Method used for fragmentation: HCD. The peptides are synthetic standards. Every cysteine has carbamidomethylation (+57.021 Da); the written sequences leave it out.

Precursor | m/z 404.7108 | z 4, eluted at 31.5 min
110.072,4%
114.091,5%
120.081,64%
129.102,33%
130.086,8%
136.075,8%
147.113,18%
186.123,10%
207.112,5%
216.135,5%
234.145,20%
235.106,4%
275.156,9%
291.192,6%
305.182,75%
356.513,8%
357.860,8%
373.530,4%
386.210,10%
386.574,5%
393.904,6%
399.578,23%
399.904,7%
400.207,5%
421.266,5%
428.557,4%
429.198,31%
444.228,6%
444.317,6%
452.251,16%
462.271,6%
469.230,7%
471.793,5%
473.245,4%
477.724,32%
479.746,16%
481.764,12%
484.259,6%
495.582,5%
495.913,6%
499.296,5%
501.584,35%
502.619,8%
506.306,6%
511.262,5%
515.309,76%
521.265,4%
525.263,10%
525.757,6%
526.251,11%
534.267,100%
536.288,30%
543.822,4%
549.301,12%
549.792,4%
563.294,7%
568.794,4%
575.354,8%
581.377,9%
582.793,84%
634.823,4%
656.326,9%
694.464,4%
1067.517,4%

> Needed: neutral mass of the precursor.
A neutral mass of 1614.814 Da follows from (m/z − 1.00728) × 4.

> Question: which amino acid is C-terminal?
K (lysine).

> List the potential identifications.
LPHYLRDGDPFASK
Posterior probability: 0.99
Could also be: none

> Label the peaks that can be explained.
{"imm. H": 110.072, "imm. F": 120.081, "y(1)-H2O": 129.102, "y(1)-NH3": 130.086, "imm. Y": 136.075, "y(1)": 147.113, "y(2)-H2O": 216.135, "y(2)": 234.145, "y(5)(2+)": 275.156, "y(3)": 305.182, "b(9)(3+)": 356.513, "p-H2O(4+)": 400.207, "y(4)": 452.251, "y(12)(3+)": 469.230, "y(13)(3+)": 501.584, "b(4)": 511.262, "b(9)-H2O(2+)": 525.263, "b(9)-NH3(2+)": 525.757, "b(9)(2+)": 534.267, "y(5)": 549.301, "b(10)(2+)": 582.793, "y(11)(2+)": 634.823, "b(11)(2+)": 656.326, "b(9)": 1067.517}

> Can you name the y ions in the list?
y1, y2, y3, y4, y5, y11, y12 and y13.

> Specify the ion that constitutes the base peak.
Ion: b(9)(2+). m/z: 534.267. Corresponds to the first 9 residues (LPHYLRDGD), charge 2+.